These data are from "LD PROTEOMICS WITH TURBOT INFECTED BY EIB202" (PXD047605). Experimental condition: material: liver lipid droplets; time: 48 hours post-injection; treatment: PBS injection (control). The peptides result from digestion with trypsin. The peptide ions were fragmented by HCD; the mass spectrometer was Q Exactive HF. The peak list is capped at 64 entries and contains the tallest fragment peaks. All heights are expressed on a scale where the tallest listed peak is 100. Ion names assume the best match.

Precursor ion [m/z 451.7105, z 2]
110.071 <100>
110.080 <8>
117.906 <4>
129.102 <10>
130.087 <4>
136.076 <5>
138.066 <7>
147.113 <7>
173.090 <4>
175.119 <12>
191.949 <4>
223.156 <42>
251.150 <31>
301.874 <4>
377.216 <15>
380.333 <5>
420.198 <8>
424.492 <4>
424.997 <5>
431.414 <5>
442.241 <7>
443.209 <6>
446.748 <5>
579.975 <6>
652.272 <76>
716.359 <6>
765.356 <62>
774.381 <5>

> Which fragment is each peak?
175.119 [y1 +R] | 377.216 [y3 +TT] | 652.272 [y5 +C[+57.0215]D] | 765.356 [y6 +L] | 251.150 [b2 +HL] | 223.156 [a2] | 110.071 [immonium H]

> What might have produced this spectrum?
  HLC[+57.0215]DTTR: confident, 98%

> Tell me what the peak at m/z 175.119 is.
The m/z 175.119 peak is y1, meaning the last residue (R), charge 1+.

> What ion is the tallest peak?
Peak at m/z 110.071, assigned immonium H: the immonium ion of histidine.

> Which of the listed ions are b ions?
b2.